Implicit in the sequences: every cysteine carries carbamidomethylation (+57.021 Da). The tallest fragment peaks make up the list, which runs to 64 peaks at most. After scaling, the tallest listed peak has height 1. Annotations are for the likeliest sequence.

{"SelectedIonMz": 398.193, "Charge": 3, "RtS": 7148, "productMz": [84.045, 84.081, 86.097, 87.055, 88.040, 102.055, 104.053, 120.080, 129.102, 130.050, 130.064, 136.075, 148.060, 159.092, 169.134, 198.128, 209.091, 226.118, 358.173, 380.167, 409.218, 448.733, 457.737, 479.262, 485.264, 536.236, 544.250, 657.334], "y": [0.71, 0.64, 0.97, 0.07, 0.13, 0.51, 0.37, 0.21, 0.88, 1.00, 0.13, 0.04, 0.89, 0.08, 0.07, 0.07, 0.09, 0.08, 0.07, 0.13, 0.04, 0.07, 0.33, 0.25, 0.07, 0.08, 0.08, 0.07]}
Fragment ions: 148.060 is y1 +E | 536.236 is y4 +KEM | 358.173 is b3 +NKD | 544.250 is b4 +W | 657.334 is b5 +L | 457.737 is b7²⁺ +KE | 130.050 is y1-H2O | 226.118 is b2-NH3 | 448.733 is b7-H2O²⁺ | 87.055 is a1 | 84.045 is immonium E-H2O | 84.081 is immonium K-NH3 | 86.097 is immonium L/I | 88.040 is immonium D | 102.055 is immonium E | 104.053 is immonium M | 159.092 is immonium W
Best match: NKDWLKEME - 99%
Molecular formula: C52H81N13O17S
Calculated mass: 1191.5594 Da
Species: Pseudomonas putida
Precursor neutral mass: 1191.557 Da

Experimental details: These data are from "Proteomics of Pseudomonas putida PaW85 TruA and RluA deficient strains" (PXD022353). Species sampled: Pseudomonas putida KT2440. Sample details: strain: PaW85 (KT2440 isogenic); material: whole cells; genotype: truA deletion; medium: M9 glucose + casamino acids; time: mid-log phase. The peptides result from digestion with trypsin. Note that the instrument was LTQ Orbitrap XL.